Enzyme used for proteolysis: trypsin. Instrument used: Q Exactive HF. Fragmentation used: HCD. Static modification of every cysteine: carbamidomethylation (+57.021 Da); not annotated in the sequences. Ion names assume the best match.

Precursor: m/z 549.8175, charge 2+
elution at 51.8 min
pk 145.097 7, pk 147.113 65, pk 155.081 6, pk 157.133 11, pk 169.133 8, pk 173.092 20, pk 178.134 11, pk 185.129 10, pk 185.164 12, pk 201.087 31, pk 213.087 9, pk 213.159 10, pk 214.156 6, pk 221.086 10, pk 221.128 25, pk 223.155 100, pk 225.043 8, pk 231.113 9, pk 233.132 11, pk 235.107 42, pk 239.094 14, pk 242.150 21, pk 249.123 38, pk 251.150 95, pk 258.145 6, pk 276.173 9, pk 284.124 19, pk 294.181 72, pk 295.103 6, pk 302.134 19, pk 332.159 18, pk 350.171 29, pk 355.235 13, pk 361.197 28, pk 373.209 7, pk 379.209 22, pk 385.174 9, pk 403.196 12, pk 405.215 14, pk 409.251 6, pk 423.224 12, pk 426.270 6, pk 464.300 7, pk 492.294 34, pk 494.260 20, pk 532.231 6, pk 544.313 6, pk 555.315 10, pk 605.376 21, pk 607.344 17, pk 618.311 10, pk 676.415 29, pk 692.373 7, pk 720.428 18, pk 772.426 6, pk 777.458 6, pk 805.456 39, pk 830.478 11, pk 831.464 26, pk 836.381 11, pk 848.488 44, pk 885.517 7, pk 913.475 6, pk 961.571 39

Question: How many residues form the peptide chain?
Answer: It contains 9 residues.

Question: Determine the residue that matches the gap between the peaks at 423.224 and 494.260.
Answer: The interval measures 71.036 and matches alanine (A), residue mass 71.037.

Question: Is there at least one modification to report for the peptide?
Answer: Negative.

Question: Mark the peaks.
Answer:
147.113 y1
294.181 y2
423.224 y3
494.260 y4
607.344 y5
720.428 y6
848.488 y7
961.571 y8
251.150 b2
379.209 b3
492.294 b4
605.376 b5
676.415 b6
805.456 b7
276.173 y2-H2O
405.215 y3-H2O
830.478 y7-H2O
831.464 y7-NH3
361.197 b3-H2O
223.155 a2
464.300 a4
777.458 a7
157.133 int(LA-CO)
173.092 int(AE-CO)
185.129 int(LA)
201.087 int(AE)
214.156 int(LQ-CO)
242.150 int(LQ)
355.235 int(LQI)
426.270 int(QILA)

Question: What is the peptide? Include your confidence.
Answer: HLQILAEFK (prob. 99%)

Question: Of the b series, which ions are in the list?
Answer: b2, b3, b4, b5, b6 and b7.

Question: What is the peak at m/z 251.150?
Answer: m/z 251.150 is due to b2, that is, the first 2 residues (HL), charge 1+.

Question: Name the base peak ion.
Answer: It is a2 at m/z 223.155: the first 2 residues (HL), charge 1+, minus CO.

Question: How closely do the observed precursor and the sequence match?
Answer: A theoretical m/z of 549.8189 puts the error at -2.6 ppm.